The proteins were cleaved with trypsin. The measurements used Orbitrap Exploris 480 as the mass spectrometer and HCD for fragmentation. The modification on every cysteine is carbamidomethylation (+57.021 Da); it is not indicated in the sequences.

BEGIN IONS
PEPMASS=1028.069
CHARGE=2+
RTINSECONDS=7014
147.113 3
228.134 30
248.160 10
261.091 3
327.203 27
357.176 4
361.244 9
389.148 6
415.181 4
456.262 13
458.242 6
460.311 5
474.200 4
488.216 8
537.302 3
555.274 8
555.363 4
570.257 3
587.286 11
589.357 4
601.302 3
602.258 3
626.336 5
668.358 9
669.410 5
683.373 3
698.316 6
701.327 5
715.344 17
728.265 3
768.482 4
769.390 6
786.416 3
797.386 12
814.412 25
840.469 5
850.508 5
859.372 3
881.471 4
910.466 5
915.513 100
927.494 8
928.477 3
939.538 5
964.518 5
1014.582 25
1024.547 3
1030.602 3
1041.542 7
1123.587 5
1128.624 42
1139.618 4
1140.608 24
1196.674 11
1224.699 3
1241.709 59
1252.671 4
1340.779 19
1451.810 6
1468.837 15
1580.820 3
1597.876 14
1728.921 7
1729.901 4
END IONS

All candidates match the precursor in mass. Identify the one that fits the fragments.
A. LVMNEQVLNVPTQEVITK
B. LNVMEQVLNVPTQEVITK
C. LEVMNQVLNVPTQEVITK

The peptide is LNVMEQVLNVPTQEVITK (B). How many b and y ions match? 19 for A, 22 for B and 17 for C.

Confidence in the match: 90%
Ions assigned: y1 147.113, b2 228.134, y2 248.160, int(ME) 261.091, b3 327.203, int(EQV) 357.176, y3 361.244, int(MEQ) 389.148, b4 458.242, y4 460.311, int(NVME) 474.200, int(VMEQ) 488.216, int(PTQEV) 555.274, b5-17 570.257, b5 587.286, y5 589.357, int(PTQEVI) 668.358, b6-17 698.316, b6 715.344, a7 786.416, b7-17 797.386, b7 814.412, b8-17 910.466, y8 915.513, b8 927.494, y9 1014.582, b9 1041.542, b10-17 1123.587, y10 1128.624, b10 1140.608, y11 1241.709, y12 1340.779, y13-17 1451.810, y13 1468.837, y14 1597.876, y15 1728.921